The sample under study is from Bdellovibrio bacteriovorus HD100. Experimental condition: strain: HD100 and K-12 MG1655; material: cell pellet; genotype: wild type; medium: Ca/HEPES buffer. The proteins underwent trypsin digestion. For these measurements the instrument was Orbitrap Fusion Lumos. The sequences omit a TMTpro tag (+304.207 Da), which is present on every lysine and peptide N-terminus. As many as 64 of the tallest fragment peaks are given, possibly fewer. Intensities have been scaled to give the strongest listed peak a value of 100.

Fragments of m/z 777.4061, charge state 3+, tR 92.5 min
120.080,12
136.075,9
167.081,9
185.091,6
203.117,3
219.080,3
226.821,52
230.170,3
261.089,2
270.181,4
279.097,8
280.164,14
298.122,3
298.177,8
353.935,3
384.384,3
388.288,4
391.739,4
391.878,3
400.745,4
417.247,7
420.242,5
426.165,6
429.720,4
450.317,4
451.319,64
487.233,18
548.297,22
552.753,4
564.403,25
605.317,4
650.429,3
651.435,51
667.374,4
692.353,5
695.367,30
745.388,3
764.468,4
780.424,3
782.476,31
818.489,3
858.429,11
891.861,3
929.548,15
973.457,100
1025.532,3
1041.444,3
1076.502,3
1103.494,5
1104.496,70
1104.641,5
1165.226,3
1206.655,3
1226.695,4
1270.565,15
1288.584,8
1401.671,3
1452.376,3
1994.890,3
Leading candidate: DQFYDMPSLFMSLK, 99%
Calculated mass: 2329.1984 Da
Error: -0.8 ppm
Explained intensity: 76%
Backbone bonds with an ion: 12 of 13
Source protein: Mannose-1-phosphate guanyltransferase (Bd1685, Q6MME9)
Location: 300-313
Organism: Bdellovibrio bacteriovorus
Observed mass: 2329.196 Da
Annotation:
120.080	F immonium
136.075	Y immonium
167.081	int. PS-H2O
185.091	int. PS
219.080	int. MS
279.097	int. YD
280.164	int. PSL-H2O
298.177	int. PSL
391.739	y4²⁺
420.242	b1
426.165	int. FYD
451.319	y1
548.297	b2
564.403	y2
651.435	y3
667.374	a3
695.367	b3
764.468	y4-H2O
782.476	y4
858.429	b4
929.548	y5
973.457	b5
1076.502	a6
1104.496	b6
1270.565	b8-H2O
1288.584	b8
1401.671	b9